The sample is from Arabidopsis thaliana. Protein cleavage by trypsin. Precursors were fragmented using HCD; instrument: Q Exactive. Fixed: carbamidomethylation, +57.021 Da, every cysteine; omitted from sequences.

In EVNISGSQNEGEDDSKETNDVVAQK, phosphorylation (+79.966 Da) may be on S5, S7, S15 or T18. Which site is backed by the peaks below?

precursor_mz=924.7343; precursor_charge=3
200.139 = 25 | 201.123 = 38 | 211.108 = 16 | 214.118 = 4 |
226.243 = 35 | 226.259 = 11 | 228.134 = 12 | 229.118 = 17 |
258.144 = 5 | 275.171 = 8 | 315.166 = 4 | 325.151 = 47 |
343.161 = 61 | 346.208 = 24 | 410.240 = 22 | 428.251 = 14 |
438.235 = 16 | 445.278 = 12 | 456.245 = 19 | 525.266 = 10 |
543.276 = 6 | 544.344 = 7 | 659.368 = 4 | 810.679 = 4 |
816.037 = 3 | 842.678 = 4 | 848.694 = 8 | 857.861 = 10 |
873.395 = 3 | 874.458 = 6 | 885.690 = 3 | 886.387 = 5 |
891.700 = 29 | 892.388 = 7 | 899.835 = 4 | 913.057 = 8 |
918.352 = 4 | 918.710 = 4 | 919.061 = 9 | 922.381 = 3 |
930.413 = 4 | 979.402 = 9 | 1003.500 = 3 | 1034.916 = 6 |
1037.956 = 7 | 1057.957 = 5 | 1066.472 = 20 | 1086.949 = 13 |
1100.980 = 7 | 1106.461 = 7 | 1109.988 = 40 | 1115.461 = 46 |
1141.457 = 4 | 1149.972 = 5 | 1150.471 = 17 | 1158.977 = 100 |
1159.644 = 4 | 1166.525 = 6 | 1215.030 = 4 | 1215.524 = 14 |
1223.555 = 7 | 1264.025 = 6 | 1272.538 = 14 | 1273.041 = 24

Ion evidence (y8 at 874.458 and y9 at 1003.500) fits S15, not T18. Agreement with y15^2 at 857.861, y16^2 at 922.381 and y17^2 at 979.402 is found for S15 but not for S7. The modification must be on S15, not on S5, to fit y15^2 at 857.861, y17^2 at 979.402 and y19^2 at 1086.949. The modification is assigned to S15: EVNISGSQNEGEDDS(+79.97)KETNDVVAQK.

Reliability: 98%
Peak labels:
- internal NI-28, 200.14
- a2, 201.12
- b2-18, 211.11
- internal VN, 214.12
- internal NI, 228.13
- b2, 229.12
- y2-17, 258.14
- y2, 275.17
- a3, 315.17
- b3-18, 325.15
- b3, 343.16
- y3, 346.21
- y4-17, 428.25
- b4-18, 438.24
- y4, 445.28
- b4, 456.25
- b5-18, 525.27
- b5, 543.28
- y5, 544.34
- y6, 659.37
- y22^3, 810.68
- y23^3, 848.69
- y15^2, 857.86
- y16-98^2, 873.40
- y8, 874.46
- precursor-17^3, 919.06
- y16^2, 922.38
- y17-98^2, 930.41
- y17^2, 979.40
- y9, 1003.50
- y18-17^2, 1034.92
- y19-98^2, 1037.96
- y20-98^2, 1066.47
- y19^2, 1086.95
- y20-18^2, 1106.46
- y21-98^2, 1109.99
- y20^2, 1115.46
- y21-18^2, 1149.97
- y21-17^2, 1150.47
- y21^2, 1158.98
- y22-98^2, 1166.53
- y22^2, 1215.52
- y23-98^2, 1223.56
- y23-17^2, 1264.03
- y23^2, 1272.54
- y23^2 M+1, 1273.04